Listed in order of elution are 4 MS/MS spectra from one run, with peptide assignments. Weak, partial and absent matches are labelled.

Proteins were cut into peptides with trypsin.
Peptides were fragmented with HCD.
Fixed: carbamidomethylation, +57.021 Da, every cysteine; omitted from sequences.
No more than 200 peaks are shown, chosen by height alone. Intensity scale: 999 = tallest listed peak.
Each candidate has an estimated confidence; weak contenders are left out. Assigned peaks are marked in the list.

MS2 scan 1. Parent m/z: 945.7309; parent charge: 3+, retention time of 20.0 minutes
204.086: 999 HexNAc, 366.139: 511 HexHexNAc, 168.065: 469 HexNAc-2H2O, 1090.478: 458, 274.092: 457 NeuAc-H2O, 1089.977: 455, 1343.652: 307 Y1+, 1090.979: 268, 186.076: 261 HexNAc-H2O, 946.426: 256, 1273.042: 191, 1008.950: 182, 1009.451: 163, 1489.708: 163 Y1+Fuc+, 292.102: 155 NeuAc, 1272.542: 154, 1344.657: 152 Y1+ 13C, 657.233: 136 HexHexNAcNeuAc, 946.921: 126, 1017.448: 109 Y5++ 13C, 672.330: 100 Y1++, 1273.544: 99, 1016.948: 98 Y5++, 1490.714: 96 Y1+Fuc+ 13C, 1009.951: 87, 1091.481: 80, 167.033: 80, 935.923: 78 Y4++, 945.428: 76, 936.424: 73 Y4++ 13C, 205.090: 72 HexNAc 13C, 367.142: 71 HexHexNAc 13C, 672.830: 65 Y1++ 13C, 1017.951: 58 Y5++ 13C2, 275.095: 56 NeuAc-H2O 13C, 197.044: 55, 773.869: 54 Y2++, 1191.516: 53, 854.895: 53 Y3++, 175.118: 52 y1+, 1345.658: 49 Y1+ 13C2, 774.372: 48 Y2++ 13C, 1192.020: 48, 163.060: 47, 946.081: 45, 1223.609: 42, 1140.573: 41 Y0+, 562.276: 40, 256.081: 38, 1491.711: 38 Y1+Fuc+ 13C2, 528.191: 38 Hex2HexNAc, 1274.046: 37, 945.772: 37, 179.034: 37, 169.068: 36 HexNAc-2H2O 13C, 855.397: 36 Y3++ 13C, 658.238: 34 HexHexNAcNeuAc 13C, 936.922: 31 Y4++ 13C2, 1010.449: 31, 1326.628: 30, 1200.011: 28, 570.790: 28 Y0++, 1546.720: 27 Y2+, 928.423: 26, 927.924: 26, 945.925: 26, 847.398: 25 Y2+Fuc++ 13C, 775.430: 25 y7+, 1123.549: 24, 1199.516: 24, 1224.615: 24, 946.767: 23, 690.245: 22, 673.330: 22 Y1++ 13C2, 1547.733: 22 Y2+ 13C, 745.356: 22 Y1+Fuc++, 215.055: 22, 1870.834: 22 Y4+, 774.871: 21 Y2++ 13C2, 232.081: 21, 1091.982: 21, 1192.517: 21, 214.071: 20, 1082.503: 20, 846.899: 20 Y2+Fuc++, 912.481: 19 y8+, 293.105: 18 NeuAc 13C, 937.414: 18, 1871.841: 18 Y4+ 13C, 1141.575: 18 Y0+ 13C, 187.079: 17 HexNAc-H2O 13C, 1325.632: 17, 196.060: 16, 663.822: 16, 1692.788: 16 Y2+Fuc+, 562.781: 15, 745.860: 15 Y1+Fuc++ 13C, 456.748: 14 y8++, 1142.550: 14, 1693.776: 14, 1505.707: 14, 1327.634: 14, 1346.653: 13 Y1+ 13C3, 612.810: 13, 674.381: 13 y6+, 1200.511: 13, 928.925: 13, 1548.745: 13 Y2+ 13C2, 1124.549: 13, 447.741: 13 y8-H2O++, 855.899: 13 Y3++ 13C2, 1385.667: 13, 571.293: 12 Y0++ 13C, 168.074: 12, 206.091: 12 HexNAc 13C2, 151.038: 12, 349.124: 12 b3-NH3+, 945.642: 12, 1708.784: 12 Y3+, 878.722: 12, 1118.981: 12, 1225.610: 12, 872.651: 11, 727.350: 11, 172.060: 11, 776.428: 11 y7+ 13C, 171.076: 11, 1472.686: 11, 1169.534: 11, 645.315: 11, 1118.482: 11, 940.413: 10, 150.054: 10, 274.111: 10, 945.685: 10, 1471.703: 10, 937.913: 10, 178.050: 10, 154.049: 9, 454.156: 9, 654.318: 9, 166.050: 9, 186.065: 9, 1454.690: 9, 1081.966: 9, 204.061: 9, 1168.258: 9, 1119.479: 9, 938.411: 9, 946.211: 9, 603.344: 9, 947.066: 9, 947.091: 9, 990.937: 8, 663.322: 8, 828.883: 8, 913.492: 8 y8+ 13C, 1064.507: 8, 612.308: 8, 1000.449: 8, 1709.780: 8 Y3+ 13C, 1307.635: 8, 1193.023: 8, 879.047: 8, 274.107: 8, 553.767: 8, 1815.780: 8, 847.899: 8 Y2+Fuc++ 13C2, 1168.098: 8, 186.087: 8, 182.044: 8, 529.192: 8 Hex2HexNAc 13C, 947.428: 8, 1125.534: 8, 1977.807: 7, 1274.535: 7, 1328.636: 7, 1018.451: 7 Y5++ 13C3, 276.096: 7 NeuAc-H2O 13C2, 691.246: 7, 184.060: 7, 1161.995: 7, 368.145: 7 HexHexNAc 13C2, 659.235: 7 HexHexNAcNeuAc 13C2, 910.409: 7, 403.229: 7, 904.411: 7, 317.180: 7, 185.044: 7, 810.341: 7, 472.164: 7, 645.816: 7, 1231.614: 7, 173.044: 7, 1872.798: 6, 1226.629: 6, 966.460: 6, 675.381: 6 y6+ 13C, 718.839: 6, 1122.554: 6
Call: NN[Glycan:HexNAc3Hex4Fuc1NeuAc1]HTASILDR 90%
Precursor mass error: -0.1 ppm | Explained intensity: 56% | Bond coverage: 4 of 9

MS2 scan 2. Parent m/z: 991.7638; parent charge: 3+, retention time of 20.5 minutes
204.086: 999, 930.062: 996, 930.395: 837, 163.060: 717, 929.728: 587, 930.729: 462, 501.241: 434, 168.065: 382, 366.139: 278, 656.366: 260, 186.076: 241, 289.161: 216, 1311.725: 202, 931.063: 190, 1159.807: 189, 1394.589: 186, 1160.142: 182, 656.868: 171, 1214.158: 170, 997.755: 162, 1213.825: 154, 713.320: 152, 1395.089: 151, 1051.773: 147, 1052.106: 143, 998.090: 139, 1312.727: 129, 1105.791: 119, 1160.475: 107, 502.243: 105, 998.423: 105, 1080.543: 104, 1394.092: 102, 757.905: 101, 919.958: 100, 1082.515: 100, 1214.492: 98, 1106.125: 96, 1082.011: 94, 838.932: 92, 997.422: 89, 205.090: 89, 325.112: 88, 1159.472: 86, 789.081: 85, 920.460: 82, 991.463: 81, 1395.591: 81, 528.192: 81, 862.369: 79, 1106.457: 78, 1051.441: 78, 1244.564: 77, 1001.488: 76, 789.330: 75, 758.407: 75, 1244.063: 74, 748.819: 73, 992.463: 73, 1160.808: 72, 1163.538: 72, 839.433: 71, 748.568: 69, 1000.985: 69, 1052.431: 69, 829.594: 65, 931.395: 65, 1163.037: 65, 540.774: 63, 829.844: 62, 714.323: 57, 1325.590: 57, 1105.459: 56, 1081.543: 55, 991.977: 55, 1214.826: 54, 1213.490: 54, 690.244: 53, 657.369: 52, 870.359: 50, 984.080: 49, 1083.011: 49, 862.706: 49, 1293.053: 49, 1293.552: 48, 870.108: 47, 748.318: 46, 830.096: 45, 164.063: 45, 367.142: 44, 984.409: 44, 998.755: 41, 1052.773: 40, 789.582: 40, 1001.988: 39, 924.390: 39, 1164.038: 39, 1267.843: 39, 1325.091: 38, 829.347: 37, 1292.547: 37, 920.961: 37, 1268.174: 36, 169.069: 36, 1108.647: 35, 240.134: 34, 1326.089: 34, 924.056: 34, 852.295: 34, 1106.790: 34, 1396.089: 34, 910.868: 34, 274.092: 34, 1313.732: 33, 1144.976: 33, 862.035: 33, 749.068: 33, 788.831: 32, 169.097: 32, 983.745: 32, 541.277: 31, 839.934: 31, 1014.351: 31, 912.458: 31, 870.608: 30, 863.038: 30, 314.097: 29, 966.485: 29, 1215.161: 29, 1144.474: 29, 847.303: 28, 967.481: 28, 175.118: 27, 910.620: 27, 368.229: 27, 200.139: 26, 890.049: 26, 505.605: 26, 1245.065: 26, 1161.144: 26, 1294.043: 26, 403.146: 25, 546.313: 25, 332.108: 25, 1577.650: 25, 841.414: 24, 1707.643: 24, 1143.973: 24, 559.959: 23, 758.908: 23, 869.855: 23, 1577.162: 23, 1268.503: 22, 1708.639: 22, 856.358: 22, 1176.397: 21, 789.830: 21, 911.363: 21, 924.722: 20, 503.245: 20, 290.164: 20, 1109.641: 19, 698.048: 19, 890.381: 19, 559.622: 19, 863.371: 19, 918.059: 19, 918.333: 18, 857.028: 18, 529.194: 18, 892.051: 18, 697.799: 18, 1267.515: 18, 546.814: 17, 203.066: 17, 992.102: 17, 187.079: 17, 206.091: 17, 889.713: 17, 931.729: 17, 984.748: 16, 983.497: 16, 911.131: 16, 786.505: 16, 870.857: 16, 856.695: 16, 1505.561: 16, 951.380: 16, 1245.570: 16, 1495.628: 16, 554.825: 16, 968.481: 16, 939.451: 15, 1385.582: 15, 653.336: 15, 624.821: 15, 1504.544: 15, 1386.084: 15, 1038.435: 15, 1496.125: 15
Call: no peptide assigned

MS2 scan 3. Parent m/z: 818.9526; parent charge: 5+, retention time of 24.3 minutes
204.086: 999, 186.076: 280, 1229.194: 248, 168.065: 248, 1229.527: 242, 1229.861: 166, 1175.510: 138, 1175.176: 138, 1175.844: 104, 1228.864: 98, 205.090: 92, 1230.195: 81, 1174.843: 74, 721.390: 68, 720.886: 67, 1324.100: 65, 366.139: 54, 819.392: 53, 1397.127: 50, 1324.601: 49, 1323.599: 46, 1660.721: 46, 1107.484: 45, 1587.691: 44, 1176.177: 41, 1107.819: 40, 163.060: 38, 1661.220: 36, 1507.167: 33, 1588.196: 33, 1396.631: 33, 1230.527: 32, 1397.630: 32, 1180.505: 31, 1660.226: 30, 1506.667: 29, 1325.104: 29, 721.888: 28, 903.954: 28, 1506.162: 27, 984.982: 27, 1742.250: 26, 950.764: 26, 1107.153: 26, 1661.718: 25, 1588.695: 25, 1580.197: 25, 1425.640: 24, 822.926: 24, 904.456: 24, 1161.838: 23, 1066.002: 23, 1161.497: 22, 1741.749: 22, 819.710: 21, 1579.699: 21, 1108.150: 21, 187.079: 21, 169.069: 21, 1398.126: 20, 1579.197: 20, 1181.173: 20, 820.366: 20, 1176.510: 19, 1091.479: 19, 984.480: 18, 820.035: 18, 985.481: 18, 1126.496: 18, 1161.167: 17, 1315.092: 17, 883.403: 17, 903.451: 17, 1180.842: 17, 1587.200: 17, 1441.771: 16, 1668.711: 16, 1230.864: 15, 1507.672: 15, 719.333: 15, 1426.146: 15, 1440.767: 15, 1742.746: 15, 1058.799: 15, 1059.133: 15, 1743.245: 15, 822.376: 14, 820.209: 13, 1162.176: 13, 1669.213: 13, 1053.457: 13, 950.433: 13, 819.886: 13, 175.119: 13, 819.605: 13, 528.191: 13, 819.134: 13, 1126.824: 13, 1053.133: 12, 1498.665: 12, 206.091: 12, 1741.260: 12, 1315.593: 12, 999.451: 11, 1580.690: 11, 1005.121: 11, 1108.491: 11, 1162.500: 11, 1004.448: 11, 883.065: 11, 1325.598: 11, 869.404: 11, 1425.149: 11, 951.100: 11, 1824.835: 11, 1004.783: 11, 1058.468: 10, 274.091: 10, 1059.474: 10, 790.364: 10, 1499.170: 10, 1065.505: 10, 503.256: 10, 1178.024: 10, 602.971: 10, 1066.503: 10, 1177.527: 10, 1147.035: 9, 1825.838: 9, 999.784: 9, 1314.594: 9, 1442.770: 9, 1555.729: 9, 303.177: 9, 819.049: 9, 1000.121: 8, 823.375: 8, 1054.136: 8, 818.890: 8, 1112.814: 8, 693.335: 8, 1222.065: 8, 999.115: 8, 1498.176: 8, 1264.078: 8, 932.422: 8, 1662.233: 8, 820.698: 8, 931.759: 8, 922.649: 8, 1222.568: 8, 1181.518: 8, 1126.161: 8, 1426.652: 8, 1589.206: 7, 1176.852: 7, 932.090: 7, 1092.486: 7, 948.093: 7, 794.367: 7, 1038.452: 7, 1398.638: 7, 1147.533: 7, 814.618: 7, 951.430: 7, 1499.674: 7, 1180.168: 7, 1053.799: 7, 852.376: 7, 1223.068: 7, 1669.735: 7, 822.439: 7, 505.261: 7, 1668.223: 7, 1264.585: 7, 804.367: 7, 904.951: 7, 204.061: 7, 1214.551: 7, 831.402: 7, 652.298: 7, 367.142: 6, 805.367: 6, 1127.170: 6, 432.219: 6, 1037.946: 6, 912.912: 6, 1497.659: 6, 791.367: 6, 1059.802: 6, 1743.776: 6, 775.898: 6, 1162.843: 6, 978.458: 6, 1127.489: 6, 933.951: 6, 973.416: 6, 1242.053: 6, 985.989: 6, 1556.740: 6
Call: unidentified

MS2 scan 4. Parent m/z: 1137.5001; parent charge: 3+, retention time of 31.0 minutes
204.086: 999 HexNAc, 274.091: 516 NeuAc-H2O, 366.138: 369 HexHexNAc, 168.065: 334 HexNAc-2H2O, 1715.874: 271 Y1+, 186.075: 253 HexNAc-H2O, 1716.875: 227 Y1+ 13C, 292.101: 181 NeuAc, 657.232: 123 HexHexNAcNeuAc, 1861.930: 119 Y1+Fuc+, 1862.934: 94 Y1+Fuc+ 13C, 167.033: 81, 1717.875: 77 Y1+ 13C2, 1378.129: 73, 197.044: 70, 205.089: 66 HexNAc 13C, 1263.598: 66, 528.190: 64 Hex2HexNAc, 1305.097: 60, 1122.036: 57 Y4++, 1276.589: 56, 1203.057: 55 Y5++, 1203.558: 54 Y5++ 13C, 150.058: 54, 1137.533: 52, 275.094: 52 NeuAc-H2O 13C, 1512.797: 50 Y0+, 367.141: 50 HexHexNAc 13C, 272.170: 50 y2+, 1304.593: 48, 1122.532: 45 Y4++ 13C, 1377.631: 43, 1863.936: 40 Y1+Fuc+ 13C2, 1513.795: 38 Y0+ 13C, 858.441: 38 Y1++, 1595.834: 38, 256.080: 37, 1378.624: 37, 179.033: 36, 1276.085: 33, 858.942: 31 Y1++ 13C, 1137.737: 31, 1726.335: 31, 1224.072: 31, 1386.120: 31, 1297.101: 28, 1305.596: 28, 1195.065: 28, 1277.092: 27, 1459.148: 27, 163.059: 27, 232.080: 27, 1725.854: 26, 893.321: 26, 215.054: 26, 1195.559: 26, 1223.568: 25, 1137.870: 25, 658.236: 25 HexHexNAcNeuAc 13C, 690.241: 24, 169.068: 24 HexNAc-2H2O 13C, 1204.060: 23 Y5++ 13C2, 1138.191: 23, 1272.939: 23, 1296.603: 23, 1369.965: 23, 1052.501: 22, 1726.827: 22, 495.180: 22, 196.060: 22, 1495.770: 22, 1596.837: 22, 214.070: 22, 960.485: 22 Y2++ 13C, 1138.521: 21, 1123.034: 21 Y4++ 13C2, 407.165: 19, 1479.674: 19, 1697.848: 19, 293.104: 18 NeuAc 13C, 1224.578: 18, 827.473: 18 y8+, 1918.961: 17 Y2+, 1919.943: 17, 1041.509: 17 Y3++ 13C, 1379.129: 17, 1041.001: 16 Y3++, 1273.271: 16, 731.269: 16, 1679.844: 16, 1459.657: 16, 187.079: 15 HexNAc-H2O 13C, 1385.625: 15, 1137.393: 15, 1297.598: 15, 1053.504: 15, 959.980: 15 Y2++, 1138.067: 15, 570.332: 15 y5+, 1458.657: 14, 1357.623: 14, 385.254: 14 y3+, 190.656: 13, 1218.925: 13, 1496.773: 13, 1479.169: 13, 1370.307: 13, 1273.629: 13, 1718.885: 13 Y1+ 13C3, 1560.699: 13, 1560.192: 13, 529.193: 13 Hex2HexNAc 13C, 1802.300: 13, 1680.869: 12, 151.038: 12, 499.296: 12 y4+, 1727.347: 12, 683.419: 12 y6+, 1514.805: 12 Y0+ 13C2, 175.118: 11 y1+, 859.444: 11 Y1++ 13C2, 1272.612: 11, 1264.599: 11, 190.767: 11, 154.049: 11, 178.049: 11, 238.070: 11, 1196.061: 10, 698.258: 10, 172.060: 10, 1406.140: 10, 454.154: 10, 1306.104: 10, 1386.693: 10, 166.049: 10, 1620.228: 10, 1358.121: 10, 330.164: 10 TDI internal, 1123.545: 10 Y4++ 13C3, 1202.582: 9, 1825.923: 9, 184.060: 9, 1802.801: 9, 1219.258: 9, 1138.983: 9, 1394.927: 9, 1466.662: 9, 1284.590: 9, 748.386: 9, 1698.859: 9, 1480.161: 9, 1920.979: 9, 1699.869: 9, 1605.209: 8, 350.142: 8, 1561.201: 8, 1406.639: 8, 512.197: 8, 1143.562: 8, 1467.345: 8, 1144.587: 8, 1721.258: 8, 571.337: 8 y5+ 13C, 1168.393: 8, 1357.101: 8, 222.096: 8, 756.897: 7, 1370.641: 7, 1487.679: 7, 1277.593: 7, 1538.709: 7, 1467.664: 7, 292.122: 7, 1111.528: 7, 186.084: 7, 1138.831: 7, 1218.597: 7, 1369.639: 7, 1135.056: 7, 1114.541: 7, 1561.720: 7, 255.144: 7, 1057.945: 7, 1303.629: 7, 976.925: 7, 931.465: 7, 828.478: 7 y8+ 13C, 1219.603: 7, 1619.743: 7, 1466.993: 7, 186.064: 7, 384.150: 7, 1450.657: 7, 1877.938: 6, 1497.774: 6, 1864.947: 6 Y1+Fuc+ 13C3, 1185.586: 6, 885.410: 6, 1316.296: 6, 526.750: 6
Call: ITDIEN[Glycan:HexNAc4Hex4Fuc1NeuAc1]GSLANIPR 90%
Precursor mass error: +0.6 ppm | Explained intensity: 64% | Bond coverage: 7 of 13